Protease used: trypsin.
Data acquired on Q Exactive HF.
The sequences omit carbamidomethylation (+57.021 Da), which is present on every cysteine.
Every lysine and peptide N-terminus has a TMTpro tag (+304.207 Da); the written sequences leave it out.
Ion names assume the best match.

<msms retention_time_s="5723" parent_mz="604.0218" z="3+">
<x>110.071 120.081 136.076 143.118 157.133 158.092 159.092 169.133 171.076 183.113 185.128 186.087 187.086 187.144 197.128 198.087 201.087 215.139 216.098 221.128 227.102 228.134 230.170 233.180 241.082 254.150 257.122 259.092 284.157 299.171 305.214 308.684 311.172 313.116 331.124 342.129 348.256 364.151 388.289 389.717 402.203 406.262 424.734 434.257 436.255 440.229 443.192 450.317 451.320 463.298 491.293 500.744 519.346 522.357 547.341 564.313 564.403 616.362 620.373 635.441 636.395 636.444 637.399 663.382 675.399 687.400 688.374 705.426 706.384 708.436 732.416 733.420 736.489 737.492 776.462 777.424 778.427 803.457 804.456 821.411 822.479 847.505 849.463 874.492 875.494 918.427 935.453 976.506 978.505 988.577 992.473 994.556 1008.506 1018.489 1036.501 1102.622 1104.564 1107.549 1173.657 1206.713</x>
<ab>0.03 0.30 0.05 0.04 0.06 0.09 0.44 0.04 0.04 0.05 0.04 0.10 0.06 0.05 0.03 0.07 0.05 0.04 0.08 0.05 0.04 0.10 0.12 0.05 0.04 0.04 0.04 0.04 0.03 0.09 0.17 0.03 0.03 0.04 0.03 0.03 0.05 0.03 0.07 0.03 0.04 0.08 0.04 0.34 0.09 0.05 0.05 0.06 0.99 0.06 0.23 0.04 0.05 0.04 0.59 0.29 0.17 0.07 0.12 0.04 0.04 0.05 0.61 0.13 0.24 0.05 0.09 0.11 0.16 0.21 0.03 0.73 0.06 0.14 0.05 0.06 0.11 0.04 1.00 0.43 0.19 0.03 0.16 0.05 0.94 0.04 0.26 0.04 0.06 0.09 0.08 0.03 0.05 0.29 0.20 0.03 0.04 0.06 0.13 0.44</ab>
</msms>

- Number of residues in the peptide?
  Residues: 10.

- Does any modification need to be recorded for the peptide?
  No modification to report.

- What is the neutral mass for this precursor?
  The value is 1809.044 Da, the product of (m/z − 1.00728) and 3.

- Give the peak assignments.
  804.456 (b4), 451.320 (y1), 875.494 (b5), 733.420 (b3), 637.399 (y2), 547.341 (b2), 159.092 (immonium W), 434.257 (b1), 708.436 (y3), 822.479 (y4), 305.214 (whole tag), 1173.657 (b8), 620.373 (y2-NH3), 705.426 (a3), 228.134 (int(LN)), 186.087 (int(NA)), 988.577 (b6), 299.171 (int(ALN)), 158.092 (int(NA-CO)), 406.262 (a1), 157.133 (int(AL-CO)), 519.346 (a2), 776.462 (a4), 185.128 (int(AL)), 847.505 (a5), 1102.622 (b7)

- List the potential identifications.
  ELWAALNAWK
Chance of being right: 99%